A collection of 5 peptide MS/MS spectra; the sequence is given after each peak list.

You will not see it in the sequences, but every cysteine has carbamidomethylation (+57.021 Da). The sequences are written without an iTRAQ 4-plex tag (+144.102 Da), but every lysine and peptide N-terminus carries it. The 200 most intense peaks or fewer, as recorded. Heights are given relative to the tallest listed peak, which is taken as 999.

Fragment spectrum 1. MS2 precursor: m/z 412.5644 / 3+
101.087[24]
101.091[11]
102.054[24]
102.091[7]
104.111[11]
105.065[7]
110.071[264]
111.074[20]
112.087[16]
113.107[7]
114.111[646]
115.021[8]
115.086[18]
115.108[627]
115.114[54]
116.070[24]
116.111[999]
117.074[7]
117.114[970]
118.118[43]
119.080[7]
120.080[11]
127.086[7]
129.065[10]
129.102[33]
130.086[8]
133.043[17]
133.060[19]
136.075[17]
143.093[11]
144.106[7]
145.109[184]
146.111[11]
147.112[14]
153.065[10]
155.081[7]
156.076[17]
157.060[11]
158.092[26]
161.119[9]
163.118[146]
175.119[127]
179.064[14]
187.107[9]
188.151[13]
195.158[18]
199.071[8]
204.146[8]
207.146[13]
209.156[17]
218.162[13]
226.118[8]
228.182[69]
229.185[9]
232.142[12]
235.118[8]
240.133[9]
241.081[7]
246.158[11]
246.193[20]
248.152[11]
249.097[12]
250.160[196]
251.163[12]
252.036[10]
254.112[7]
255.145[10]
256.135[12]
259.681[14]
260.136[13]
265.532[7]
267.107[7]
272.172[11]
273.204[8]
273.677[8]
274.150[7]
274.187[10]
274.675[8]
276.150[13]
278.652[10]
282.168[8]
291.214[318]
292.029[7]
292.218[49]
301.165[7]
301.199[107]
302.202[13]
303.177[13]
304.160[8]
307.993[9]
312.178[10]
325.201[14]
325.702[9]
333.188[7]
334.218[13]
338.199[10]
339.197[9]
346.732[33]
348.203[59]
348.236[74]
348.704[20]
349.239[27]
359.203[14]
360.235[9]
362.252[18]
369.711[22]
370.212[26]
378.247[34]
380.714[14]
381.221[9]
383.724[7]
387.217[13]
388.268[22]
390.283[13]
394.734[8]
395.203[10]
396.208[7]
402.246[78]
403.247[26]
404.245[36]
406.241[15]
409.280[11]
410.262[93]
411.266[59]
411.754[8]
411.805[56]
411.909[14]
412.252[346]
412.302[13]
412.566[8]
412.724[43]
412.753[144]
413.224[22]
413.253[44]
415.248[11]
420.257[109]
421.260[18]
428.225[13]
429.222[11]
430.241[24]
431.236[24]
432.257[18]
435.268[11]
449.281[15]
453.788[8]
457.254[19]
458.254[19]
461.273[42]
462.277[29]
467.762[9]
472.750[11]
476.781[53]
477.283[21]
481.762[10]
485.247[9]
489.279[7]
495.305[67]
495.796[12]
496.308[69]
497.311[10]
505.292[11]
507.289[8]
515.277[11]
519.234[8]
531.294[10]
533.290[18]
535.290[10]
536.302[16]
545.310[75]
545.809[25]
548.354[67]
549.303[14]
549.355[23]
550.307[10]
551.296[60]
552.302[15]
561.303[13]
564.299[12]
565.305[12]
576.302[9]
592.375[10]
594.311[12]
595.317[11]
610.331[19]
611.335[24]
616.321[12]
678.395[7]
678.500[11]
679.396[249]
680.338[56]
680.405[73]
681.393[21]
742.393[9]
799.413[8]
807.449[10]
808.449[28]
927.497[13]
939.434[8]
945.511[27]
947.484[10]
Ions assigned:
ion	m/z
y1 +R	175.119
y2 +V	274.187
y4 +GT	432.257
y5 +E	561.303
b1²⁺ +K	209.156
b2²⁺ +E	273.677
b3²⁺ +E	338.199
b5²⁺ +EG	431.236
b6²⁺ +T	481.762
b7²⁺ +V	531.294
y1-NH3	158.092
b6-H2O²⁺	472.750
precursor³⁺	412.566
imm E	102.054
imm R-NH3	112.087
cleaved tag	145.109
tag reporter	114.111
tag reporter	115.108
tag reporter	115.114
tag reporter	116.111
tag reporter	117.114
tag reporter+i	118.118
cleaved tag+i	146.111
Ranked matches:
- KEEEGTVR (0.90)
Calculated monoisotopic mass: 1234.6761 Da; Error: -3.8 ppm; Protein's organism: Mus musculus; Stretches of unproven order: none

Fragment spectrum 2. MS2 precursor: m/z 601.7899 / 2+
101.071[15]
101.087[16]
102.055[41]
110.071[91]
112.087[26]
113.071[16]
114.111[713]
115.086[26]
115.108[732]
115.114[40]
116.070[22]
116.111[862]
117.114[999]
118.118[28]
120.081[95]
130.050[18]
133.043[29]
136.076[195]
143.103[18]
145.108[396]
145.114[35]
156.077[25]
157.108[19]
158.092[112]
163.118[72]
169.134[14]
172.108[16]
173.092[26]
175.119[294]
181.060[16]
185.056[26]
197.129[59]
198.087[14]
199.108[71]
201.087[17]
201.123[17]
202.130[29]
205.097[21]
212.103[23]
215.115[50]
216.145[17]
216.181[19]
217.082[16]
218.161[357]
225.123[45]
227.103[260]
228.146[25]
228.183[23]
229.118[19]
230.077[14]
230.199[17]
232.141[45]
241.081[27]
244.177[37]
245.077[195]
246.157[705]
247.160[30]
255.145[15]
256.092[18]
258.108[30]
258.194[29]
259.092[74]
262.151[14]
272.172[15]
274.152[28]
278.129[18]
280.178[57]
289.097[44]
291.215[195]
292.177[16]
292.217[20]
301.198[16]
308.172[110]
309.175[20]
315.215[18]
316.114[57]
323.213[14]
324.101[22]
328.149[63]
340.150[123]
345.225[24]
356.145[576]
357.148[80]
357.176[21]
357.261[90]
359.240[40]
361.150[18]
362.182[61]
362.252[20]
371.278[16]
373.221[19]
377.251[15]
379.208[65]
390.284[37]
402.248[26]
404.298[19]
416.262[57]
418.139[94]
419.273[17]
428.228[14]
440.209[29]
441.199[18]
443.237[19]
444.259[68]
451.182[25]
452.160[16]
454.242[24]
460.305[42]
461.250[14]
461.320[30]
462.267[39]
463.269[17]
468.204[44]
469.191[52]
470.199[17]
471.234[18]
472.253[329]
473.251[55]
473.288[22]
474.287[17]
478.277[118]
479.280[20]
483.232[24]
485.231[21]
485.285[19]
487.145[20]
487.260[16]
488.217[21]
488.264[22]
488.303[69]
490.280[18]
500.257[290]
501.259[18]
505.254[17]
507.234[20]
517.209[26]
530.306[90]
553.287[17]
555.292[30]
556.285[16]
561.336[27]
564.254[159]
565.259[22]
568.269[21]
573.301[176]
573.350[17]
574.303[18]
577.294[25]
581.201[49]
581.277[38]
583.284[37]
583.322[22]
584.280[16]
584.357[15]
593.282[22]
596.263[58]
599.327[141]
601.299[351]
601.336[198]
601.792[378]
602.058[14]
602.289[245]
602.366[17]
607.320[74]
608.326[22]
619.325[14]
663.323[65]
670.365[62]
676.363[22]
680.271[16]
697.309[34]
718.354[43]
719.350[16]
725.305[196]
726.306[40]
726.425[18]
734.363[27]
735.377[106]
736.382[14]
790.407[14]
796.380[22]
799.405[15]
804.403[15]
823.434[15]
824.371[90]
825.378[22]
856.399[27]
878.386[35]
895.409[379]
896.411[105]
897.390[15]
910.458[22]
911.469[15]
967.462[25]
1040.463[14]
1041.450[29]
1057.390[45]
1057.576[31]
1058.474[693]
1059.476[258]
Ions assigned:
ion	m/z
y1 +R	175.119
y2 +G	232.141
y3 +F	379.208
y4 +V	478.277
y5 +E	607.320
y6 +Q	735.377
y7 +C	895.409
b1 +Y	308.172
b2 +C	468.204
b3 +Q	596.263
b4 +E	725.305
b5 +V	824.371
y1-H2O	157.108
y1-NH3	158.092
y2-NH3	215.115
y3-NH3	362.182
y4-NH3	461.250
y6-NH3	718.354
y7-NH3	878.386
a1	280.178
a2	440.209
a3	568.269
a4	697.309
a5	796.380
precursor-NH3²⁺	593.282
precursor²⁺	601.792
QEV internal	357.176
CQE internal	418.139
CQEV internal	517.209
imm Q	101.071
imm E	102.055
imm R-NH3	112.087
imm F	120.081
imm C(cam)	133.043
imm Y	136.076
cleaved tag	145.108
tag reporter	114.111
tag reporter	115.108
tag reporter	115.114
tag reporter	116.111
tag reporter	117.114
tag reporter+i	118.118
b1+i	309.175
y4+i	479.280
precursor²⁺+i	602.289
y5+i	608.326
b4+i	726.306
y6+i	736.382
b5+i	825.378
y7+i	896.411
Ranked matches:
- YCQEVFGR (0.99)
Calculated monoisotopic mass: 1201.5672 Da; Error: -1.6 ppm; Stretches of unproven order: none

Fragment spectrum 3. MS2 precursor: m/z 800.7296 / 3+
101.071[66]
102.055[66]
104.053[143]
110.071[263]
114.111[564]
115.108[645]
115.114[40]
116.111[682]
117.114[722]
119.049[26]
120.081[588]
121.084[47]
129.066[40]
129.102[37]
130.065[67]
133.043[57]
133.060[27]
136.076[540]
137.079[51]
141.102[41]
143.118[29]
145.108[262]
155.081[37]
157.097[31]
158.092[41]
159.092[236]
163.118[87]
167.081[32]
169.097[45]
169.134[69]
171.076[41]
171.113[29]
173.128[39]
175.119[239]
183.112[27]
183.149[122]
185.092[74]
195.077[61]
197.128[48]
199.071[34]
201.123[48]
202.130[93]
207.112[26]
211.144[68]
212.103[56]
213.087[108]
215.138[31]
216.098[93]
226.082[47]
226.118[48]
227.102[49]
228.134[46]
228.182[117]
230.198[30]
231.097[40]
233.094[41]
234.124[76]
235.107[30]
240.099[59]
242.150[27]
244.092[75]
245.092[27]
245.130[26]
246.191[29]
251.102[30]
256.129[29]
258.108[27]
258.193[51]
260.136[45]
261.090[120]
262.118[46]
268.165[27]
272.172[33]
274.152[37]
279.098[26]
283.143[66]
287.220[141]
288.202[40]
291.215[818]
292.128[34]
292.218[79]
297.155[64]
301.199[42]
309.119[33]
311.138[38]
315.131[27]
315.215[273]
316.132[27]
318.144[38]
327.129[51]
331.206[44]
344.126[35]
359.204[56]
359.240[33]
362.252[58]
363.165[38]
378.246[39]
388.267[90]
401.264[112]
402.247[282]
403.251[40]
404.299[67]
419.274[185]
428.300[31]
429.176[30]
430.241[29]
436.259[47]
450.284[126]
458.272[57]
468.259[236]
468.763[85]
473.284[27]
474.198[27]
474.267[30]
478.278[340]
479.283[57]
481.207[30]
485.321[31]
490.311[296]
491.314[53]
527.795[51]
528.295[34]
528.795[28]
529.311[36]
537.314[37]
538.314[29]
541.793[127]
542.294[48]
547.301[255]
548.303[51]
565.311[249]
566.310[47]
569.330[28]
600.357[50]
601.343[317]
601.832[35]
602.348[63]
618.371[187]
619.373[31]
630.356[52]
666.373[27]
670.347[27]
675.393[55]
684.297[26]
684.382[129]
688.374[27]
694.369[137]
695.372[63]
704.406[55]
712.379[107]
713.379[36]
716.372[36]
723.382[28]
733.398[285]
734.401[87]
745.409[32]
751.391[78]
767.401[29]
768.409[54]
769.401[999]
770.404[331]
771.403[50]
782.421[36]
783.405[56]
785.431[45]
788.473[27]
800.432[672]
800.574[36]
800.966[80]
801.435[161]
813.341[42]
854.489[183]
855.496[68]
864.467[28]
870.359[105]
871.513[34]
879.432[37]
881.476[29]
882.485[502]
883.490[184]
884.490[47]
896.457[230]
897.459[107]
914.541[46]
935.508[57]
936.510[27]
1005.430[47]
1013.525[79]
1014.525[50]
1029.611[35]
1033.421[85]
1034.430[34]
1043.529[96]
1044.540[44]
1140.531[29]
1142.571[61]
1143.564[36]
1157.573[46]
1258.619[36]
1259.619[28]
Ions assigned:
ion	m/z
y1 +K	291.215
y2 +Q	419.274
y3 +A	490.311
y4 +Q	618.371
y5 +D	733.398
y6 +Y	896.457
y7 +F	1043.529
y8 +N	1157.573
y9 +T	1258.619
b1 +G	202.130
b2 +I	315.215
b3 +Y	478.278
b4 +S	565.311
b5 +F	712.379
b6 +G	769.401
b7 +L	882.485
b8 +M	1013.525
b9 +E	1142.571
y2-H2O	401.264
y2-NH3	402.247
y3-NH3	473.284
y4-H2O	600.357
y4-NH3	601.343
y5-NH3	716.372
y6-NH3	879.432
b4-H2O	547.301
b5-H2O	694.369
b6-H2O	751.391
b7-H2O	864.467
a2	287.220
a3	450.284
a4	537.314
a5	684.382
a7	854.489
GL-CO internal	143.118
GL internal	171.113
SF-CO internal	207.112
ET-H2O internal	213.087
TN internal	216.098
ET internal	231.097
ME-CO internal	233.094
NF-CO internal	234.124
SF internal	235.107
DQ internal	244.092
LM internal	245.130
YS internal	251.102
ME internal	261.090
NF internal	262.118
YD internal	279.098
FY-CO internal	283.143
SFG internal	292.128
FY internal	311.138
DQA internal	315.131
TNF internal	363.165
imm Q	101.071
imm E	102.055
imm M	104.053
imm F	120.081
imm Y	136.076
cleaved tag	145.108
tag reporter	114.111
tag reporter	115.108
tag reporter	115.114
tag reporter	116.111
tag reporter	117.114
imm F+i	121.084
imm Y+i	137.079
y1+i	292.218
y2-NH3+i	403.251
b3+i	479.283
y3+i	491.314
b4-H2O+i	548.303
b4+i	566.310
y4-NH3+i	602.348
y4+i	619.373
b5-H2O+i	695.372
b5+i	713.379
y5+i	734.401
b6+i	770.404
b6+2i	771.403
a7+i	855.496
b7+i	883.490
b7+2i	884.490
y6+i	897.459
b8+i	1014.525
y7+i	1044.540
y9+i	1259.619
Ranked matches:
- GIYSFGLMETNFYDQAQK (0.99)
Calculated monoisotopic mass: 2399.1711 Da; Error: -1.7 ppm; Protein's organism: Mus musculus; Stretches of unproven order: none

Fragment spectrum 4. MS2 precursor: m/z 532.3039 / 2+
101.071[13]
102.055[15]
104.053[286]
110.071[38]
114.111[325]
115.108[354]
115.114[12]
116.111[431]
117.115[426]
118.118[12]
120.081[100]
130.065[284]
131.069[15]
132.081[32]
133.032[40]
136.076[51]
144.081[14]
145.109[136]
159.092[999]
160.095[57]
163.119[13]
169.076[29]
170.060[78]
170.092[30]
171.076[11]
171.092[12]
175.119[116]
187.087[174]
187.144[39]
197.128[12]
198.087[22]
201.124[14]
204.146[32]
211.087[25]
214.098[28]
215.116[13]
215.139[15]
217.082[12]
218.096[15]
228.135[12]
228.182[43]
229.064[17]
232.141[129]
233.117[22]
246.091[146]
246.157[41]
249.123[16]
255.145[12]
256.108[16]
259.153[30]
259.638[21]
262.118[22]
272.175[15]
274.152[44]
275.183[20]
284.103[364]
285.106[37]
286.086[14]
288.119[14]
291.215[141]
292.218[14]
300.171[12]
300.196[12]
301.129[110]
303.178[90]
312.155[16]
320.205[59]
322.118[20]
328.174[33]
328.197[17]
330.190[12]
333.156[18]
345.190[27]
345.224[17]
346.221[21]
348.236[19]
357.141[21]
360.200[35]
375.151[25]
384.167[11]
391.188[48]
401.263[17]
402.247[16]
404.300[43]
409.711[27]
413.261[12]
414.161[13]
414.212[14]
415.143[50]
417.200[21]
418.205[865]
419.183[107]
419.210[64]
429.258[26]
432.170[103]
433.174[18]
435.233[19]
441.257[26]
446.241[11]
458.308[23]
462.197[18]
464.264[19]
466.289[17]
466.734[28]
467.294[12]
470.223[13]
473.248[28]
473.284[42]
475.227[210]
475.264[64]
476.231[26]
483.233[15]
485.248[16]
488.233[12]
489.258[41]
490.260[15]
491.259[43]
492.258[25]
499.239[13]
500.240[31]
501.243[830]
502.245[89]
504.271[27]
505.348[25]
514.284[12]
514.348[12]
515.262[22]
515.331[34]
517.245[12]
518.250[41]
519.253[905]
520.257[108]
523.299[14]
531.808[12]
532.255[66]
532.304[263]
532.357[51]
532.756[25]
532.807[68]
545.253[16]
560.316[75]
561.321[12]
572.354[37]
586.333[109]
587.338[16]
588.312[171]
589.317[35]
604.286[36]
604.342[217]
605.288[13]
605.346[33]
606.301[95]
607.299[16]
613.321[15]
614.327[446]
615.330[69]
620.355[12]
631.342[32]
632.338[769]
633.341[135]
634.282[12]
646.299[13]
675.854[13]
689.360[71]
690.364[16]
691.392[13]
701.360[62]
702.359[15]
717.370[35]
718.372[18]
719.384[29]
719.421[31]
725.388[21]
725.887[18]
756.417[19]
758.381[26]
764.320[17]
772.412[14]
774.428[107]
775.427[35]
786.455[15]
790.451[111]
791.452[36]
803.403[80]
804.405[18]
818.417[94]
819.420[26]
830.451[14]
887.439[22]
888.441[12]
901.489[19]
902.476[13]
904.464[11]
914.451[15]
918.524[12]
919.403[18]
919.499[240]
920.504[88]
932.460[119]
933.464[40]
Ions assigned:
ion	m/z
y1 +R	175.119
y2 +G	232.141
y3 +I	345.224
y4 +I	458.308
y5 +N	572.354
y6 +F	719.421
y7 +A	790.451
b1 +E	274.152
b2 +A	345.190
b4 +FN	606.301
b5 +I	719.384
y2-NH3	215.116
y3-NH3	328.197
a1	246.157
a3	464.264
a5	691.392
precursor-H2O²⁺	523.299
precursor²⁺	532.304
imm E	102.055
imm F	120.081
cleaved tag	145.109
tag reporter	114.111
tag reporter	115.108
tag reporter	115.114
tag reporter	116.111
tag reporter	117.115
tag reporter+i	118.118
precursor²⁺+i	532.807
b4+i	607.299
y7+i	791.452
Ranked matches:
- EAFNIIGR (0.90)
Calculated monoisotopic mass: 1062.5944 Da; Error: -1.1 ppm; Protein's organism: Mus musculus; Stretches of unproven order: none

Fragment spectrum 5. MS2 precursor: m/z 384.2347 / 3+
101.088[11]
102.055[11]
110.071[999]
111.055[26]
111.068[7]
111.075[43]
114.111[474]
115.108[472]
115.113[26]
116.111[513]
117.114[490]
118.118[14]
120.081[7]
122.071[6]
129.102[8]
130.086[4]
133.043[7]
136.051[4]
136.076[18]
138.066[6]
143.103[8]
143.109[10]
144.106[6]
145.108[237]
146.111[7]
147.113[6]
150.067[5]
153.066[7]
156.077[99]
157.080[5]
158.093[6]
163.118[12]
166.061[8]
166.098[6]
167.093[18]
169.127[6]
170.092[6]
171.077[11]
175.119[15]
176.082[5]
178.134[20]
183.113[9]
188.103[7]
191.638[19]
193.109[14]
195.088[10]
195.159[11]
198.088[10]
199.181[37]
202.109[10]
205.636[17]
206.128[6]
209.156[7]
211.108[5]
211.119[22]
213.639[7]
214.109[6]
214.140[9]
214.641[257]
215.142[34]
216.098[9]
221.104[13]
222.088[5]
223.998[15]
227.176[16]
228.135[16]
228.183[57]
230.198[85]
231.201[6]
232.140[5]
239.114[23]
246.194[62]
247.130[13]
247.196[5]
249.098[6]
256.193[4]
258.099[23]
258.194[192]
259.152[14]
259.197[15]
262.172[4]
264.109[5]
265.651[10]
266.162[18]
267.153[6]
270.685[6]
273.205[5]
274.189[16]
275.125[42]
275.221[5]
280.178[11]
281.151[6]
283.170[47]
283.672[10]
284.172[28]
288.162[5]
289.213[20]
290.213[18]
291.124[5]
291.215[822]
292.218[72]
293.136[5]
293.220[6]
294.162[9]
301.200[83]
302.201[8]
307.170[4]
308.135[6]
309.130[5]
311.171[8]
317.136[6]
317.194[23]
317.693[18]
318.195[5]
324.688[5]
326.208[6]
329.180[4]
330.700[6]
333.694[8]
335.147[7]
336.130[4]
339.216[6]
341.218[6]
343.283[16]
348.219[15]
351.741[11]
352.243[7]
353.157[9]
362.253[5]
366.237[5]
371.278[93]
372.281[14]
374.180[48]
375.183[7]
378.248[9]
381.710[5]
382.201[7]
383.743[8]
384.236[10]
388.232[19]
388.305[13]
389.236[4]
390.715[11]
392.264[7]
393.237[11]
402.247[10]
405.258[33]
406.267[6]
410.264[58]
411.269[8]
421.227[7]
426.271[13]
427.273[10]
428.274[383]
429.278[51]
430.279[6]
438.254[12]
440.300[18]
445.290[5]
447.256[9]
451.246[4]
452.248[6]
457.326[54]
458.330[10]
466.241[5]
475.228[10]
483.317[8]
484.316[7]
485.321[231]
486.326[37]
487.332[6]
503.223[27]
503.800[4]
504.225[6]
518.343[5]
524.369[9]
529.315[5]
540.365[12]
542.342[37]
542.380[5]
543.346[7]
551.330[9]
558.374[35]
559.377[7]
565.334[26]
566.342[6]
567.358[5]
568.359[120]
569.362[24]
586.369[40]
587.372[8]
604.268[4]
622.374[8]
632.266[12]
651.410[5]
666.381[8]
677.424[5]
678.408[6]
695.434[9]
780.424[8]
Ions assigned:
ion	m/z
y1 +K	291.215
y2 +H	428.274
y2²⁺	214.641
y3 +H	565.334
y3²⁺	283.170
y4 +T	666.381
y4²⁺	333.694
y5 +N	780.424
y5²⁺	390.715
y6²⁺ +L	447.256
b1 +L	258.194
b2 +L	371.278
b3 +N	485.321
b4 +T	586.369
y1-H2O	273.205
y1-NH3	274.189
y2-H2O	410.264
y2-NH3²⁺	206.128
y4-H2O²⁺	324.688
y5-H2O²⁺	381.710
y5-NH3²⁺	382.201
y6-H2O²⁺	438.254
b4-H2O	568.359
a1	230.198
a2	343.283
a3	457.326
a4	558.374
precursor³⁺	384.236
NT-CO internal	188.103
NT-H2O internal	198.088
TH-CO internal	211.119
NT internal	216.098
TH-H2O internal	221.104
LN internal	228.135
TH internal	239.114
HH-CO internal	247.130
HH internal	275.125
LNT-H2O internal	311.171
LNT internal	329.180
NTH-H2O internal	335.147
NTH internal	353.157
LNTH internal	466.241
imm H	110.071
cleaved tag	145.108
tag reporter	114.111
tag reporter	115.108
tag reporter	115.113
tag reporter	116.111
tag reporter	117.114
imm H+i	111.075
tag reporter+i	118.118
cleaved tag+i	146.111
y2²⁺+i	215.142
a1+i	231.201
b1+i	259.197
y3²⁺+i	283.672
y1+i	292.218
y1+2i	293.220
b2+i	372.281
y2-H2O+i	411.269
y2+i	429.278
y2+2i	430.279
a3+i	458.330
b3+i	486.326
b3+2i	487.332
a4+i	559.377
y3+i	566.342
b4-H2O+i	569.362
b4+i	587.372
Ranked matches:
- LLNTHHK (0.99)
Calculated monoisotopic mass: 1149.6862 Da; Error: -3.4 ppm; Protein's organism: Mus musculus; Stretches of unproven order: none

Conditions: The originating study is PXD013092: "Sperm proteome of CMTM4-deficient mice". Sample organism: Mus musculus. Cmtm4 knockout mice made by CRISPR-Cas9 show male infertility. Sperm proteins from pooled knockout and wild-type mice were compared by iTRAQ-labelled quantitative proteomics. Conditions of this sample: material: sperm; itraq mix: Cmtm4 knockout and wild type. Digestion was done with trypsin. The peptides were measured on Q Exactive.